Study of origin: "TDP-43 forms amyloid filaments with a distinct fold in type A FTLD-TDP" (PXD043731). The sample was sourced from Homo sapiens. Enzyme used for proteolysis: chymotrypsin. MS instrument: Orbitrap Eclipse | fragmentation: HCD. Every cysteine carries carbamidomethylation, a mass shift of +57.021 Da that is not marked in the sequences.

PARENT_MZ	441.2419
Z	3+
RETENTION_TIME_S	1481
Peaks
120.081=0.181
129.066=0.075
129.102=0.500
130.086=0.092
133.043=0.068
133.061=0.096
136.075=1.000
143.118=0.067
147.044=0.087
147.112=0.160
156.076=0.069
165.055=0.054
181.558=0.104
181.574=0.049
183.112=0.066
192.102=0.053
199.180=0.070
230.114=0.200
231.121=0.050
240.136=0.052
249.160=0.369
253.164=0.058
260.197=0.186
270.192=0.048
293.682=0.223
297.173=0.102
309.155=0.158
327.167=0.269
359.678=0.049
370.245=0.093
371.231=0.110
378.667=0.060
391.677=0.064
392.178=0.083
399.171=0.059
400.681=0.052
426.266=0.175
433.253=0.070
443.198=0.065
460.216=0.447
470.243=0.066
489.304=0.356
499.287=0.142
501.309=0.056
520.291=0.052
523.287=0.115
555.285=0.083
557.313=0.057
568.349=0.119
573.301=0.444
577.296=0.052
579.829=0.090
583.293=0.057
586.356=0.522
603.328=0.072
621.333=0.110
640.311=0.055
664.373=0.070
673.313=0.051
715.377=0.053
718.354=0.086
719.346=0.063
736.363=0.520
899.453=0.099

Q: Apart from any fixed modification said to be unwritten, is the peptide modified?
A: Negative.

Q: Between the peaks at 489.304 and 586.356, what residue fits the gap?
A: A difference of 97.052 is observed; it matches proline (P), residue mass 97.053.

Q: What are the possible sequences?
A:
1. YIRSTDPTQIK, 99%

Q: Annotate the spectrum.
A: y1-H2O (129.102); y1-NH3 (130.086); Imm-Y (136.075); y1 (147.112); internal TQ (230.114); a2 (249.160); y2 (260.197); internal IR (270.192); y5 2+ (293.682); internal PTQ-H2O (309.155); internal PTQ (327.167); b6-H2O 2+ (359.678); y3-H2O (370.245); y3-NH3 (371.231); b3 (433.253); internal RSTD (460.216); y4 (489.304); b4 (520.291); y9 2+ (523.287); y5-H2O (568.349); y10 2+ (579.829); y5 (586.356); b5-H2O (603.328); b5 (621.333); b6-H2O (718.354); b6 (736.363)

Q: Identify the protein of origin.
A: AP-3 complex subunit beta-2 (AP3B2, Q13367), residues 381 to 391.

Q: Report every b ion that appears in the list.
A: b3, b4, b5 and b6.

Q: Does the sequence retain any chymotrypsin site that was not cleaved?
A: 1 altogether: after Y1.

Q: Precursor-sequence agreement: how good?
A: m/z (calc) = 441.2419; error = +0.1 ppm.